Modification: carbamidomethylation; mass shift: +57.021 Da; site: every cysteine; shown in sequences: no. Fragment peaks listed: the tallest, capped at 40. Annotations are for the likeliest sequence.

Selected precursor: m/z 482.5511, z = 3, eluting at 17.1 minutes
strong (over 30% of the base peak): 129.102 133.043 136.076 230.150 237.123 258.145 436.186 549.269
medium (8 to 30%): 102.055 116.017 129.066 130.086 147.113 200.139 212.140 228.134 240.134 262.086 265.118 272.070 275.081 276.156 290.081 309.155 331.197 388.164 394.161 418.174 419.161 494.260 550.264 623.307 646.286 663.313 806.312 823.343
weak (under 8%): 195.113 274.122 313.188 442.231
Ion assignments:
immonium E: 102.055
y1-H2O: 129.102
y1-NH3: 130.086
immonium C(cam): 133.043
immonium Y: 136.076
y1: 147.113
internal NI-CO: 200.139
b2-H2O: 212.140
internal NI: 228.134
b2: 230.150
internal TY-CO: 237.123
y2-H2O: 258.145
internal EC-CO: 262.086
internal TY: 265.118
internal EC-H2O: 272.070
internal IC: 274.122
internal CN: 275.081
y2: 276.156
internal EC: 290.081
b3-H2O: 313.188
b3: 331.197
internal CNI: 388.164
internal TYE: 394.161
y3-H2O: 418.174
y3-NH3: 419.161
y3: 436.186
b4: 494.260
y4: 549.269
b5: 623.307
y5-NH3: 646.286
y5: 663.313
y6-NH3: 806.312
y6: 823.343
Shortlist:
1) TKTYECNICEK (confidence 99%)
Calculated monoisotopic mass: 1444.6327 Da
Mass error: -0.8 ppm
Matched intensity: 91%
Neutral mass: 1444.631 Da
Order not shown by the fragments: T1-K2

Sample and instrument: The sample: run type: standard. Ions fragmented via HCD. Sample: chemically synthesised peptides.